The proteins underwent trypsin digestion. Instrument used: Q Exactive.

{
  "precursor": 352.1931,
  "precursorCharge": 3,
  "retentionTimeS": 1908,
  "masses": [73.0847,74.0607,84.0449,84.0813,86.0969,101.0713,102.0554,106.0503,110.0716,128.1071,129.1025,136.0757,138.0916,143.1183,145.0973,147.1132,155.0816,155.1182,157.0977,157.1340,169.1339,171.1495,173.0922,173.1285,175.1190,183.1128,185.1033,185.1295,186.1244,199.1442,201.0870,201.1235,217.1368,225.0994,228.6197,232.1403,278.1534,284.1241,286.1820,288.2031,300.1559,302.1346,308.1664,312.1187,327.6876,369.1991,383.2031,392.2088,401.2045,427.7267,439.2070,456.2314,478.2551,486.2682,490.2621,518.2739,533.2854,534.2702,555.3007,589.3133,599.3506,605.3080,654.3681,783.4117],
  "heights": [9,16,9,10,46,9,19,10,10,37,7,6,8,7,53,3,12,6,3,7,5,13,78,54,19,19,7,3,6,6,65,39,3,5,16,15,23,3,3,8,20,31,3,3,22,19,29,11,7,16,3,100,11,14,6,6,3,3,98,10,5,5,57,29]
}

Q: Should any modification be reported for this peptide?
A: No, none to report.

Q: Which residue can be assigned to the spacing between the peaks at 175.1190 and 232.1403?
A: Between the peaks lies a gap of 57.0213, matching glycine (G), for which the residue mass is 57.0215.

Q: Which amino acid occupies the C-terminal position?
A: The residue is arginine (R).

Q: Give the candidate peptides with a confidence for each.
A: VTAEVVSHGR
Match confidence: very strong, 99%

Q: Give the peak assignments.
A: 74.0607: imm. T; 84.0449: imm. E-H2O; 102.0554: imm. E; 110.0716: imm. H; 145.0973: int. TA-CO; 155.0816: int. TA-H2O; 171.1495: int. VV-CO; 173.0922: int. TA; 173.1285: a2; 175.1190: y1; 183.1128: b2-H2O; 185.1033: y3++; 199.1442: int. VV; 201.0870: int. AE; 201.1235: b2; 225.0994: int. SH; 228.6197: y4++; 232.1403: y2; 278.1534: y5++; 284.1241: int. TAE-H2O; 300.1559: int. AEV; 302.1346: int. TAE; 327.6876: y6++; 369.1991: y3; 383.2031: y7-H2O++; 392.2088: y7++; 401.2045: b4; 427.7267: y8++; 439.2070: y4-NH3; 456.2314: y4; 478.2551: y9++; 555.3007: y5; 654.3681: y6; 783.4117: y7